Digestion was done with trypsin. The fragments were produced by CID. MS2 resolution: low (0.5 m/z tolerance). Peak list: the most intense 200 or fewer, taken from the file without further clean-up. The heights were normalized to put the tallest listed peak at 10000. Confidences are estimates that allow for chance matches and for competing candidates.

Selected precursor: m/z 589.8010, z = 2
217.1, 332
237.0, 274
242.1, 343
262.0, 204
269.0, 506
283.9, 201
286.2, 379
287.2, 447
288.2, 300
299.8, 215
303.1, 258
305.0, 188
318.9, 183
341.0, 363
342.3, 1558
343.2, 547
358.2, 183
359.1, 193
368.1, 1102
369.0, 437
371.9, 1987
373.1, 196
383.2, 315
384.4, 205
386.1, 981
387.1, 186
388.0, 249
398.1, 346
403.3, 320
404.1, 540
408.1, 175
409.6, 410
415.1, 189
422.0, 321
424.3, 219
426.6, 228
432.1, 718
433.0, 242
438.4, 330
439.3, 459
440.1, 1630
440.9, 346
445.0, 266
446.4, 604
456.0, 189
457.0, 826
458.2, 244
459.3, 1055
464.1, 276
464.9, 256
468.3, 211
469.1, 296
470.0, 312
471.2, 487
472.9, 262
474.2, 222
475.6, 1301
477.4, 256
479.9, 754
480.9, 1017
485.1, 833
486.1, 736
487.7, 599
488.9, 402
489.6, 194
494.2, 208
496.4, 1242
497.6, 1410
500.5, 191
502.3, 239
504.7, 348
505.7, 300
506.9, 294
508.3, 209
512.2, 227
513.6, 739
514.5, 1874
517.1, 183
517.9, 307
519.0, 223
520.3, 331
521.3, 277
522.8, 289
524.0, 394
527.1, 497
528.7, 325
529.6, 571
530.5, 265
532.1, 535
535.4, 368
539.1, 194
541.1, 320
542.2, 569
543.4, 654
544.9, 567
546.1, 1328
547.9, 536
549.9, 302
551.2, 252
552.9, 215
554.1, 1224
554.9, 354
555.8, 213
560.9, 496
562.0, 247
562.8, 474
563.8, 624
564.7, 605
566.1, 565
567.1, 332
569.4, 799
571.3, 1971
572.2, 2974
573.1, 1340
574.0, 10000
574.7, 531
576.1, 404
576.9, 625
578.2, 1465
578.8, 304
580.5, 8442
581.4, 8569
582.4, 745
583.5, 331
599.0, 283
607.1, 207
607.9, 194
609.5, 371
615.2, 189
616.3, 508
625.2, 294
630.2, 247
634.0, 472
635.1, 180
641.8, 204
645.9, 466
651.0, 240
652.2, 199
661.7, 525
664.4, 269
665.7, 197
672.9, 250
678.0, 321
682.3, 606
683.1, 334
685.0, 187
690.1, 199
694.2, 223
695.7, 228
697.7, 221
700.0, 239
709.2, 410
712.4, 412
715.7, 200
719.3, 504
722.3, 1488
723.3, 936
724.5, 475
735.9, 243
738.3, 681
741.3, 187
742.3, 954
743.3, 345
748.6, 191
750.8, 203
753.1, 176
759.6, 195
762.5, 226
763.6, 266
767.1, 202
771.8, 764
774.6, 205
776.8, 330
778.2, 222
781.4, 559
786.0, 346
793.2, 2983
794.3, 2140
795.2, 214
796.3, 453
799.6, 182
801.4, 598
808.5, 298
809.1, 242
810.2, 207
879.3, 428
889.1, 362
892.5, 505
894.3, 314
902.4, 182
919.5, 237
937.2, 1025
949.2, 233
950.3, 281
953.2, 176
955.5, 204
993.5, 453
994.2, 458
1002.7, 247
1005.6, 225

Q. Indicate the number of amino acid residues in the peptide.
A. 10 residues in total.

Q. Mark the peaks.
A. b4-H2O (368.1); b4 (386.1); b4 isotope (387.1); b5-NH3 (440.1); b5-NH3 isotope (440.9); b5 (457.0); b6 or y9²⁺ (554.1); precursor-H2O²⁺ (580.5); y4 (625.2); y5 (722.3); y6 (793.2)

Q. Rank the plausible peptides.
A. ANTVAPWYTR
Match confidence: near certain

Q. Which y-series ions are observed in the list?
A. y4, y5 and y6.

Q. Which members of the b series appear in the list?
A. b4 and b5.

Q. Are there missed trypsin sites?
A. No missed sites.